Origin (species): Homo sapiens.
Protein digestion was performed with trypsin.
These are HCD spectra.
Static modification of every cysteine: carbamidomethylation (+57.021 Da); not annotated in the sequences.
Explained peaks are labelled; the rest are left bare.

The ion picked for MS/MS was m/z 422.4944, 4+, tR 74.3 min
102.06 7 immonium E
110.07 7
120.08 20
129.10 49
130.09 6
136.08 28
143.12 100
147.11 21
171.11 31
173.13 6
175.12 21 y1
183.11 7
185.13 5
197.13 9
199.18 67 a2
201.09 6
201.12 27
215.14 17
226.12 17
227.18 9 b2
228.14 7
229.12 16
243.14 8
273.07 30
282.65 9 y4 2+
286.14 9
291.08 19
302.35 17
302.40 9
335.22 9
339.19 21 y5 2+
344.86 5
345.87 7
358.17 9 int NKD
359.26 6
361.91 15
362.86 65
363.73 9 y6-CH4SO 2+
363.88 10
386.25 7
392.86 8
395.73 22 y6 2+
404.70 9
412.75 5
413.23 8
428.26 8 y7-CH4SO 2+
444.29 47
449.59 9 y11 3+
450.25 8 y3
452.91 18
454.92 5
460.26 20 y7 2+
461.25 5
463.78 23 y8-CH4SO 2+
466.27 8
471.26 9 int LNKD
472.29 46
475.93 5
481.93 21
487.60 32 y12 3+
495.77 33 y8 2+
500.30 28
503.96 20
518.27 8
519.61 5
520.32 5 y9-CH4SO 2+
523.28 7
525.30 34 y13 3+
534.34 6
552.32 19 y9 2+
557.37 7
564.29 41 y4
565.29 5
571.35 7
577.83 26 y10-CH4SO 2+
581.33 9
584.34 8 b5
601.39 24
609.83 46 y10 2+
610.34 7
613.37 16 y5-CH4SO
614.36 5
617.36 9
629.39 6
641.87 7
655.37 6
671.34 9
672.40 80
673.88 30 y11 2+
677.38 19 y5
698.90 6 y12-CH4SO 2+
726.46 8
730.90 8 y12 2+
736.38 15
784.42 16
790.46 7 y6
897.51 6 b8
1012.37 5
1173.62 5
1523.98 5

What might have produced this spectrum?
1. LLNKDLAELINKM[+15.9949]R: 0.99

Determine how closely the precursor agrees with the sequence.
Using the theoretical m/z of 422.4947, one obtains an error of -0.8 ppm.

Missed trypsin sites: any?
2: after K4 and K12.

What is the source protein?
Protein-tyrosine kinase 2-beta (PTK2B, Q14289), residues 945 to 958.